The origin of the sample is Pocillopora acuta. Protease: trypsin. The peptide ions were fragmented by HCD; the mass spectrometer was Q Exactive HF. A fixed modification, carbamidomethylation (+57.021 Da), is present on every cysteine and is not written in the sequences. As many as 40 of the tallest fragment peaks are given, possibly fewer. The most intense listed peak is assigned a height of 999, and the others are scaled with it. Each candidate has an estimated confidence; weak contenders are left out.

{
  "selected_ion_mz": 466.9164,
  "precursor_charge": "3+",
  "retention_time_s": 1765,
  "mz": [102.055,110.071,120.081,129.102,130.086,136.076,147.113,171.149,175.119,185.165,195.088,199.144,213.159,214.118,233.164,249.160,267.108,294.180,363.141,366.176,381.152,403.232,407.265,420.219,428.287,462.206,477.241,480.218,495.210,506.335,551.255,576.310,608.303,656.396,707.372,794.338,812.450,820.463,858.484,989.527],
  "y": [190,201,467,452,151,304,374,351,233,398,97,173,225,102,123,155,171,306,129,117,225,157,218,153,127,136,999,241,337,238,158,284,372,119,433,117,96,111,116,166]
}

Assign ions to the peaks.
[(147.113, "y1 +K"), (294.180, "y2 +F"), (407.265, "y3 +L"), (506.335, "y4 +V"), (267.108, "b2 +EH"), (381.152, "b3 +N"), (480.218, "b4 +V"), (551.255, "b5 +A"), (794.338, "b7 +EN"), (129.102, "y1-H2O"), (130.086, "y1-NH3"), (363.141, "b3-H2O"), (462.206, "b4-H2O"), (102.055, "a1"), (110.071, "immonium H"), (120.081, "immonium F")]

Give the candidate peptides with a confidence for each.
1. EHNVAENVVLFK	99%
Another precursor seems to contribute: DIHEIVLVGGSTR (3+, m/z 465.93): y1 175.119, b3 366.176, y4 420.219, y5 477.241, y6 576.310, b5 608.303, b6 707.372